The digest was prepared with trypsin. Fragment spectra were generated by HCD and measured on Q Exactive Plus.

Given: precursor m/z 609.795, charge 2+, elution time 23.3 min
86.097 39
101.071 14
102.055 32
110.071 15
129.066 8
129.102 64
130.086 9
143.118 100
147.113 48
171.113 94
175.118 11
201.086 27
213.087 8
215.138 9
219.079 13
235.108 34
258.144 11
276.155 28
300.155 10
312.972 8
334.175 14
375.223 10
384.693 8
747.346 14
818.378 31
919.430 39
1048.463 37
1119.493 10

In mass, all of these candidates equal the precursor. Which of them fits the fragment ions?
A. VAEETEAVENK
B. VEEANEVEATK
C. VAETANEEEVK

C, that is, VAETANEEEVK. Matched fragment ions of the b and y series: 5 for A, 1 for B and 8 for C.

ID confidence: 0.95
Explained peaks: 102.06 imm E | 129.10 y1-H2O | 130.09 y1-NH3 | 143.12 a2 | 147.11 y1 | 171.11 b2 | 201.09 internal-AE | 300.16 b3 | 375.22 y3 | 747.35 y6 | 818.38 y7 | 919.43 y8 | 1048.46 y9 | 1119.49 y10